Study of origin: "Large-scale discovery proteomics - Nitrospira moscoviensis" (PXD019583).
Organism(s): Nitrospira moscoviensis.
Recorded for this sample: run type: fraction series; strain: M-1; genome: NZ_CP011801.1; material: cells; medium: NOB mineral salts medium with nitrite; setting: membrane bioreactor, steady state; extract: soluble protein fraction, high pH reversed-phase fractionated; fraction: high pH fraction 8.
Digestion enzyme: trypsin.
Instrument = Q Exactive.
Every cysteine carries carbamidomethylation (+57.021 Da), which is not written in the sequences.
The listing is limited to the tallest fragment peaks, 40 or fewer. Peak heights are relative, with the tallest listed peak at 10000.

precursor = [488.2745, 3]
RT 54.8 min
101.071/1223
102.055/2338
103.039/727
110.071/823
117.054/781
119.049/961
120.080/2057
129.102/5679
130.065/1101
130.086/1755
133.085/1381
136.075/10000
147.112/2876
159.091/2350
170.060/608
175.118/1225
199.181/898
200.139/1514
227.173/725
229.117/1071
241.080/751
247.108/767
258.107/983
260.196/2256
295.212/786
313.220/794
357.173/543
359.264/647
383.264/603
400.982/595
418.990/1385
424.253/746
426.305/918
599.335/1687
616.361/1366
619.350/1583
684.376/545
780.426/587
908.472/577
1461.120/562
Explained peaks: 147.112 (y1); 260.196 (y2); 359.264 (y3); 616.361 (y5); 908.472 (y7); 200.139 (b2); 313.220 (b3); 426.305 (b4); 129.102 (y1-H2O); 130.086 (y1-NH3); 599.335 (y5-NH3); 295.212 (b3-H2O); 199.181 (internal-LI-CO); 227.173 (internal-LI); 229.117 (internal-EV); 258.107 (internal-QE); 357.173 (internal-QEV); 101.071 (imm(Q)); 102.055 (imm(E)); 136.075 (imm(Y))
Sequence: AKLIEEYQEVLK
Certainty: confident, 99%
Mods: none | Chemical formula: C67H111N15O21 | Monoisotopic mass: 1461.8079 Da | Matched intensity: 66% | Backbone bonds with an ion: 8 of 11 | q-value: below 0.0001 | Source protein: DNA gyrase subunit A (gyrA, A0A0K2G694) | Neutral mass: 1461.802 Da | Order not fixed by the main ion series: A1-K2, E6-Y7, Q8-E9